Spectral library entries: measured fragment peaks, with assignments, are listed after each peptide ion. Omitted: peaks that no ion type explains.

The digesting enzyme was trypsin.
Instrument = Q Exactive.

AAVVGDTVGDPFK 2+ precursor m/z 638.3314
[
- 115.0868  22 = a2
- 120.0810  14 = immonium F
- 129.1018  12 = y1-H2O
- 130.0863  8 = y1-NH3
- 143.0814  43 = b2
- 147.1122  10 = y1
- 171.1492  31 = int(VV-CO)
- 173.1285  8 = int(TV-CO)
- 199.1436  22 = int(VV)
- 201.1233  14 = int(TV)
- 217.0826  13 = int(DT)
- 242.1493  100 = b3
- 341.2178  11 = b4
- 391.2339  65 = y3
- 563.2784  10 = y5
- 763.3930  10 = y7
- 935.4457  93 = y9
- 1034.5162  53 = y10
]
ID confidence: 99%